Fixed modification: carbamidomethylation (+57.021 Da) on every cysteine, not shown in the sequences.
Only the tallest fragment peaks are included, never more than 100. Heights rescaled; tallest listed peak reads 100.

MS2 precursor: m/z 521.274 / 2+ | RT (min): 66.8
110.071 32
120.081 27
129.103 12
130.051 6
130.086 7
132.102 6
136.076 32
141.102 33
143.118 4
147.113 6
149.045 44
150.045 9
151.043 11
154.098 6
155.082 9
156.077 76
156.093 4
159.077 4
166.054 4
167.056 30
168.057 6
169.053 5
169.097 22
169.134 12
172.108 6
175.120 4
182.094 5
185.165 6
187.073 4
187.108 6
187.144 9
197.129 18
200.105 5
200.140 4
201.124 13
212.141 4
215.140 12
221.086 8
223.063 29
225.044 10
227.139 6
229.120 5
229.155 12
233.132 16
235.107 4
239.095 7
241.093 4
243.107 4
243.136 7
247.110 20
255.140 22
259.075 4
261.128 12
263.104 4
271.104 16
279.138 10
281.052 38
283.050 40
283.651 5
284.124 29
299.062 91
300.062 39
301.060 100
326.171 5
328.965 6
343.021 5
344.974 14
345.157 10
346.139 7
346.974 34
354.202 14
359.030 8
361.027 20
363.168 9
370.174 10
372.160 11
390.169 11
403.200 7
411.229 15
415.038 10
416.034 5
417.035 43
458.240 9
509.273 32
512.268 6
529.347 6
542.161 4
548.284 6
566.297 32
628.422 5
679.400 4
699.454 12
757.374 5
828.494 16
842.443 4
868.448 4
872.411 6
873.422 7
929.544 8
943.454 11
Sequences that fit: {"QAYLPVVDH": "secure, 99%"}
Modifications: none; Molecular formula: C48H72N12O14; Calculated mass: 1040.5291 Da; Share of listed intensity explained: 19%; Bond coverage: 6 of 8; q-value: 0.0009; Peptide ends: one end was not made by the enzyme; Stretches of unproven order: Q1-A2, P5-V6
Explained peaks: immonium H 110.07, immonium Y 136.08, y1 156.08, a2 172.11, b2-H2O 182.09, b2 200.11, y2 271.10, y5(2+) 283.65, b3-H2O 345.16, b3-NH3 346.14, b3 363.17, y3 370.17, b4-H2O 458.24, precursor-H2O(2+) 512.27, y5-H2O 548.28, y5 566.30, y7 842.44, b8-H2O 868.45

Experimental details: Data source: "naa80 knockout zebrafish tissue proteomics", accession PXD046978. This one is from Danio rerio. The protein sample was treated with trypsin for digestion. For these measurements the instrument was Orbitrap Exploris 480 and fragmentation was done by HCD.